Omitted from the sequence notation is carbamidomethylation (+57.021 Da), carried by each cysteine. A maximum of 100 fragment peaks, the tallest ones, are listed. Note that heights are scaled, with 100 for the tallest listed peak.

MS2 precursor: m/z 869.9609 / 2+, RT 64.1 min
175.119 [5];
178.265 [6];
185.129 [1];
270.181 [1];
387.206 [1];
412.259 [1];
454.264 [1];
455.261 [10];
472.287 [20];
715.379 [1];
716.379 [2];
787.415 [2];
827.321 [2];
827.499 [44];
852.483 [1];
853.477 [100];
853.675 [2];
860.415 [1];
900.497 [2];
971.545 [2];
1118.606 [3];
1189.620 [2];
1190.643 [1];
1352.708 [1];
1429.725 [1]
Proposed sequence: ALMAYAFALAGNQNKR
Match confidence: 90%
Molecular formula: C77H123N23O21S
Explained intensity: 9%
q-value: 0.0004
From protein: Murinoglobulin-1 (Mug1, P28665)
Observed mass: 1737.907 Da
Peak annotations: {"y1": 175.119, "b2": 185.129, "b4": 387.206, "y6": 716.379, "y7": 787.415, "y8": 900.497, "y9": 971.545, "y10": 1118.606, "y12": 1352.708}

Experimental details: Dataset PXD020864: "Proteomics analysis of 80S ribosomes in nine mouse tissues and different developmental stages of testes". The sample was taken from Mus musculus. 80S monosomes isolated; proteins extracted in urea buffer, trypsin digested, desalted on tC18 Sep-Pak; nanoLC (Easy-nLC 1200, PepMap C18 trap and 25 cm analytical column) coupled to Orbitrap Fusion Lumos. Sample conditions: material: liver; time: adult; extract: 80S ribosome (monosome) proteins. The peptides come from proteins digested with trypsin. Run on Orbitrap Fusion Lumos, fragmented with HCD.